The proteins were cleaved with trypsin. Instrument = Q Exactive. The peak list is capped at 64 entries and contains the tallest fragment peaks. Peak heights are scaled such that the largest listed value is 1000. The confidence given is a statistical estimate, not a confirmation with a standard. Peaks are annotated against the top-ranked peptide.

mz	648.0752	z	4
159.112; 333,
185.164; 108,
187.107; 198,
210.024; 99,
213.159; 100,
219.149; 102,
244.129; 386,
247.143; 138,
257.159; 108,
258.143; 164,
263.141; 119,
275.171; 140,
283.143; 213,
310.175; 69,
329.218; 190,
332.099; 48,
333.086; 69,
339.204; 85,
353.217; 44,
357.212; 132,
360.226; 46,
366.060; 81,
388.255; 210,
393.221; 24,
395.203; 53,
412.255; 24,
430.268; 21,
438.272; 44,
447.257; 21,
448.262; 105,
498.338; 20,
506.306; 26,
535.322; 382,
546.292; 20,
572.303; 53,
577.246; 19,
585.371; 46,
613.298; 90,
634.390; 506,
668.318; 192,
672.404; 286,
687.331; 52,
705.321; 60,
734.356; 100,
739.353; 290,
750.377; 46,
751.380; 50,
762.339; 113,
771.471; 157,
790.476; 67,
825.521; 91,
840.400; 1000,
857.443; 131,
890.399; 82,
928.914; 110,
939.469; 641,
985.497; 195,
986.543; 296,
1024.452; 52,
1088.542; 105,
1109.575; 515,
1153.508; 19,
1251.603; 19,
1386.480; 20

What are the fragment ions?
634.390 = y5 | 535.322 = y4 | 388.255 = y3 | 329.218 = b3 | 258.143 = y2-NH3 | 275.171 = y2 | 762.339 = b7 | 928.914 = b18 2+ | 257.159 = y2-H2O | 1088.542 = b11 | 734.356 = b14 2+ | 613.298 = b12 2+ | 890.399 = b9 | 333.086 = int. C[+57.0215]DG | 790.476 = y7 | 705.321 = b6 | 751.380 = y13 2+ | 360.226 = int. VFL | 412.255 = b4-H2O | 393.221 = int. GVVH | 430.268 = b4 | 1251.603 = y11

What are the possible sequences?
1. KVTTC[+57.0215]DGAGVVHLEC[+57.0215]GDGVVFLQK - confident
Further peaks fit a co-eluting peptide: FYSQVSSPLLR/2 at m/z 648.85, with 498.338 = y4 | 585.371 = y5 | 672.404 = y6 | 771.471 = y7